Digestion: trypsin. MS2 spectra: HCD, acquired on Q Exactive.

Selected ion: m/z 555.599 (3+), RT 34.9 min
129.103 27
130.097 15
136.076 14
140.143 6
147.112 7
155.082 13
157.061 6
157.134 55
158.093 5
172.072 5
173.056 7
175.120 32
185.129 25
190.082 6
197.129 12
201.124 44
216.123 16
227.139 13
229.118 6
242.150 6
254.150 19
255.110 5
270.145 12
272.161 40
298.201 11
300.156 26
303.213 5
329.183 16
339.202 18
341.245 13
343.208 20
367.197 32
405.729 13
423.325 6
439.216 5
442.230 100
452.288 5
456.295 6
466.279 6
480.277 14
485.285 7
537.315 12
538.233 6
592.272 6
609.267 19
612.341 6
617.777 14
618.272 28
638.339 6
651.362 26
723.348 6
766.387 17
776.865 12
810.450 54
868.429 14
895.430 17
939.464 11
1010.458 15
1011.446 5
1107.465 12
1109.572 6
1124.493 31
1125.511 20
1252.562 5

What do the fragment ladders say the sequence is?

The neutral mass of the precursor (m/z 555.599, 3+) is 1663.775 Da.

In the y series, reading runs from the C-terminus and begins at water plus a proton (19.018):
y1 147.112: +128.094 = K
y2 303.213: +156.101 = R
y3 466.279: +163.066 = Y
y4 537.315: +71.036 = A
y5 651.362: +114.047 = N
y6 766.387: +115.025 = D
y7 895.430: +129.043 = E
y8 1010.458: +115.028 = D
y9 1124.493: +114.035 = N
y10 1252.562: +128.069 = Q
Last y -> MH+ (whole peptide): 412.22 = unidentified residues

b ions in order from the N-terminus, measured from a proton (1.007):
b2 185.129: +184.122 = a gap consistent with A + L/I
b3 300.156: +115.027 = D

Across the two ladders, b 300.156 to the complement of y 1252.562: 113.07 = L/I

Sequence with mass gaps: [184.122]DLQNDEDNAYRK. Each L may be isoleucine.

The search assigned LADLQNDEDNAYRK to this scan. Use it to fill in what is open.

LA weighs 184.121, for the gap of 184.122.
The peptide's calculated mass is 1663.780 Da.

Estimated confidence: 0.99
Assignments:
y1: 147.112
y2: 303.213
y3: 466.279
y4: 537.315
y5: 651.362
y6: 766.387
y7: 895.430
y8: 1010.458
y9: 1124.493
y10: 1252.562
b2: 185.129
b3: 300.156
y1-18: 129.103
y7-18^2: 439.216
y9-17: 1107.465
y10-18^2: 617.777
y10-17^2: 618.272
a2: 157.134
a3: 272.161
imm Y: 136.076